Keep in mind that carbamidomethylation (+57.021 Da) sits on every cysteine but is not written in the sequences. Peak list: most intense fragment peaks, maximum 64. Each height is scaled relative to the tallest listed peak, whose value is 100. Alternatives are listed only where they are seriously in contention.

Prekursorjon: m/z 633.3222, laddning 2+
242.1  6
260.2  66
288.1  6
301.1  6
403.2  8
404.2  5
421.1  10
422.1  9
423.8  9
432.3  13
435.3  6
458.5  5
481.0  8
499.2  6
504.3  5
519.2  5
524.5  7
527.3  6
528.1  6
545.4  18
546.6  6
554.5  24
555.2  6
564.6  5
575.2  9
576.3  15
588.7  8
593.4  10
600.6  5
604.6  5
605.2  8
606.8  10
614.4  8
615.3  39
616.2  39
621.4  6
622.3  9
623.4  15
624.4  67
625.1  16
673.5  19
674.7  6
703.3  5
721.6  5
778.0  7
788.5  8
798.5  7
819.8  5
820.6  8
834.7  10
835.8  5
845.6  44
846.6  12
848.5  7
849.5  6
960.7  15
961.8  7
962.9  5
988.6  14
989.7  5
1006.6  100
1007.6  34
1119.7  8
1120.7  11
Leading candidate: GTFDGDKLGDLK
Confidence: firm, 99%
Formula: C55H88N14O20
Calculated mass: 1264.6299 Da
Precursor mass error: -0.1 ppm
Taxon: Homo sapiens
Peak labels: b10 (1006.6), parent-H2O(2+) (624.4), y2 (260.2), y8 (845.6), b10 iso1 (1007.6), y10(2+) (554.5), y6 (673.5), y5 (545.4), y9 (960.7), b10-H2O (988.6), y4 (432.3), y8 iso1 (846.6), b8 (834.7), b4 (421.1), b6 (593.4), b6-H2O (575.2), y7 (788.5), b11 (1119.7), y9(2+) (481.0), b4-H2O (403.2), y9 iso1 (961.8), b3-H2O (288.1), y5 iso1 (546.6), b7 (721.6), b8 iso1 (835.8), b7-H2O (703.3)

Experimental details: The sample comes from Homo sapiens. Digestion enzyme: trypsin. MS/MS acquired on LTQ Orbitrap XL. Low-resolution MS/MS; allow 0.5 m/z on fragment masses.